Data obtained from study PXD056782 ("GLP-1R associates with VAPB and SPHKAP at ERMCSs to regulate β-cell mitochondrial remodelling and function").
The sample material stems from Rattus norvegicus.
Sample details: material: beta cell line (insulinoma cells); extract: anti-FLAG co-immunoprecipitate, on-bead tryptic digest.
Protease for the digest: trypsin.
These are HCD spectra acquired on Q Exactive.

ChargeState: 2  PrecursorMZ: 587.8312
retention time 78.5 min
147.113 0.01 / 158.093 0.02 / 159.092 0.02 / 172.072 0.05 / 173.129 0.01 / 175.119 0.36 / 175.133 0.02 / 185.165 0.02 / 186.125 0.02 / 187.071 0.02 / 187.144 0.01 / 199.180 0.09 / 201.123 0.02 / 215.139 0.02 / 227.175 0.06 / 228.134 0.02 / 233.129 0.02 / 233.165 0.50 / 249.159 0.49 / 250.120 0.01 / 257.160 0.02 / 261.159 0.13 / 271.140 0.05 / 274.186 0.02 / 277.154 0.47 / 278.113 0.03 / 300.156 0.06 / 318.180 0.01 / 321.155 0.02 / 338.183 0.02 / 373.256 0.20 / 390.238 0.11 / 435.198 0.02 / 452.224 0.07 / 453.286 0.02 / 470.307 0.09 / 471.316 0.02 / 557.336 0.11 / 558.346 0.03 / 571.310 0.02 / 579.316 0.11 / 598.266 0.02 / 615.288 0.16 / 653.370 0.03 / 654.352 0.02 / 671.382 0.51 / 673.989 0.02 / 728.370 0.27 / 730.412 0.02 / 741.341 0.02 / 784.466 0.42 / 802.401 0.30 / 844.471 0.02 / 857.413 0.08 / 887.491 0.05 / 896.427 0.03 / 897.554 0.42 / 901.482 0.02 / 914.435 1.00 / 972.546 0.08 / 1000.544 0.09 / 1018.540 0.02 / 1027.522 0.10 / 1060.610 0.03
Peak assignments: y1 (175.119) | y2 (274.186) | y3 (373.256) | y10 (1060.610) | b2 (172.072) | b3 (271.140) | b8 (802.401) | b9 (901.482) | b10 (1000.544) | y1-17 (158.093) | y2-17 (257.160) | y8-17 (887.491) | a10 (972.546) | prec-17(2+) (579.316)
First choice: NGVAPIIDVVR and a sodium ion in place of a proton (+21.982 Da), position not fixed by the fragments
Confidence in the match: 65%
Could also be: TRVLSQESVR 5%; another sequence or form 30%